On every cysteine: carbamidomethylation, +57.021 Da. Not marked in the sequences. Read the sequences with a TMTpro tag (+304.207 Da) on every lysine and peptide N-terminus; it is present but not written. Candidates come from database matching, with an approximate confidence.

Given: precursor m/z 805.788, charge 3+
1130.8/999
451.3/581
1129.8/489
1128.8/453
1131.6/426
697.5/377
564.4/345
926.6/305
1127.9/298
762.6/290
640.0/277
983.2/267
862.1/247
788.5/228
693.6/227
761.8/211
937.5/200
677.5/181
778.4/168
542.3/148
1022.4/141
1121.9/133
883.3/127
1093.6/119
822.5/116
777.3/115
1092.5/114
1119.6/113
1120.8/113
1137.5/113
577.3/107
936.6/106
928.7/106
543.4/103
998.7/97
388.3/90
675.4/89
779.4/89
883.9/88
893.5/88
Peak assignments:
  451.3 y1
  697.5 b7^2
  564.4 y2
  926.6 b11^2
  640.0 b6^2
  983.2 b12^2
  862.1 b10^2
  788.5 b9-H2O^2
  693.6 y3
  761.8 b8^2
  822.5 y4
  1119.6 y7-H2O
  1137.5 y7
  893.5 y5
Suggested sequence: KLPSEDDEAEELK, probability 99%
Molecular formula: C87[13C]21H178N18[15N]6O36 | Monoisotopic mass: 2414.3362 Da | Backbone bonds with an ion: 7 of 12 | From protein: Cyclic nucleotide-gated channel beta-1 (CNGB1, Q14028) | Organism: Homo sapiens | Measured neutral mass: 2414.342 Da | Stretches of unproven order: K1-D6

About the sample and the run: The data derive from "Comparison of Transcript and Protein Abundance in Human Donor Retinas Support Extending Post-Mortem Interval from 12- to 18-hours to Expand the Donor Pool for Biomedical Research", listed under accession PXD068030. Origin (species): Homo sapiens. The sample: material: retina (macular punch inferior to fovea); mixed in multiplex: post-mortem interval 12 h and 18 h, 7 donors; fraction: high pH fraction 22% acetonitrile. The proteins were cleaved with trypsin. These are CID spectra acquired on Orbitrap Eclipse. Expect fragment mass errors of up to 0.5 m/z.